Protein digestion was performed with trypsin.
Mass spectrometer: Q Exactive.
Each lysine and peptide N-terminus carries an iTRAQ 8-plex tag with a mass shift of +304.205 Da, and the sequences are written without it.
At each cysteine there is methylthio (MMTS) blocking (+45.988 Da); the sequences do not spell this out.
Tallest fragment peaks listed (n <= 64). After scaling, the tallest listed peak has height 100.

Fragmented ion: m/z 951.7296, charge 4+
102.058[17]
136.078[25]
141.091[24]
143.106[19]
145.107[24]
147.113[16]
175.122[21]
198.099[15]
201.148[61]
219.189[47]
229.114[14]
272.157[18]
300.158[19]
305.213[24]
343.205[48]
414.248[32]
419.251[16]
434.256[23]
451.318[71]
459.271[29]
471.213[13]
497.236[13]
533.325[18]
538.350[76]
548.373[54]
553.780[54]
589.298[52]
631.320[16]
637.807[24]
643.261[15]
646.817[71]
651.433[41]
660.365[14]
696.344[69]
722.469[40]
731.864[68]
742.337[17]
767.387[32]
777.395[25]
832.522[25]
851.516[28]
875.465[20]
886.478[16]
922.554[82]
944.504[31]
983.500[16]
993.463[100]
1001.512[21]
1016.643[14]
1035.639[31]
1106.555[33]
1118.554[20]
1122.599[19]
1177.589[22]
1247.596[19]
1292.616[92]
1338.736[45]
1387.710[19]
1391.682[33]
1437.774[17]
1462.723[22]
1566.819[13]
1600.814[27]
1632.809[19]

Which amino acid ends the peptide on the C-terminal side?
Lysine [K].

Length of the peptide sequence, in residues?
Its length is 31 residues.

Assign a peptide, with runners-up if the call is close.
EVEDSELADVAAVSAGNNYEVGNMIAEALSK [99%]

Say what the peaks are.
451.32 [y1], 538.35 [y2], 651.43 [y3], 722.47 [y4], 851.52 [y5], 922.55 [y6], 1035.64 [y7], 434.26 [b1], 533.33 [b2], 777.40 [b4], 993.46 [b6], 1106.56 [b7], 1177.59 [b8], 1292.62 [b9], 1391.68 [b10], 1462.72 [b11], 1632.81 [b13], 660.37 [y10-H2O^2], 300.16 [int. LAD], 136.08 [Imm-Y], 305.21 [cleaved tag]

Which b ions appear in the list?
b1, b2, b4, b6, b7, b8, b9, b10, b11 and b13.

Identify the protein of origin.
RuBisCO large subunit-binding protein subunit beta (Lalb_Chr20g0108871, A0A6A4NVJ9, Lupinus albus), residues 194 to 224; it is shared, with other genes numbering 4.